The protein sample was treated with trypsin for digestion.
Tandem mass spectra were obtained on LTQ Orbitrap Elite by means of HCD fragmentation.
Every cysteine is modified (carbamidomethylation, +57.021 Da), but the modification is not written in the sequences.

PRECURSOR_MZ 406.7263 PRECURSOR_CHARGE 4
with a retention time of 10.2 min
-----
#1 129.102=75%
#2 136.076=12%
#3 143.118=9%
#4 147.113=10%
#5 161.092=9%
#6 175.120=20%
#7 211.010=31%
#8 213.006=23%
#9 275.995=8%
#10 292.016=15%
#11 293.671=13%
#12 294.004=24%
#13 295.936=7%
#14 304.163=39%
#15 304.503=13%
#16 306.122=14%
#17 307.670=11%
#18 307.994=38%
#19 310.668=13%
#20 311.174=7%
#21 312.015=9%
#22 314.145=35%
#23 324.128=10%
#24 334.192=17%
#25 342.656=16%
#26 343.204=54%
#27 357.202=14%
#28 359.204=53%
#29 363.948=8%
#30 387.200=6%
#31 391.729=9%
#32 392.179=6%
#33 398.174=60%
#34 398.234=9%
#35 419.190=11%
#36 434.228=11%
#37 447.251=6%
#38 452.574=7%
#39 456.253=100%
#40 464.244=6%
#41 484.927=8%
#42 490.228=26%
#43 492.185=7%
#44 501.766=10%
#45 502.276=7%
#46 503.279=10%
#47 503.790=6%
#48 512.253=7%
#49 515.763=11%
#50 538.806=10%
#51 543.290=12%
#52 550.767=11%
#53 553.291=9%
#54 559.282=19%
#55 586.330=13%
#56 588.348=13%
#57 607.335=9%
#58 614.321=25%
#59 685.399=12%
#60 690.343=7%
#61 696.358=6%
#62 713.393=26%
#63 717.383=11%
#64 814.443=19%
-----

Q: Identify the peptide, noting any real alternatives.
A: RKEEAVPPETKPSR, near certain, 98%

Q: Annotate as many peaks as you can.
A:
y1	175.120
y8^3+	304.503
b5^2+	307.670
b6^2+	357.202
y3	359.204
y8-18^2+	447.251
y8^2+	456.253
b4	543.290
a5	586.330
y5	588.348
b5	614.321
a6	685.399
b6	713.393
y7	814.443

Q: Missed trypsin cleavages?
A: 2 in total, after R1 and K2.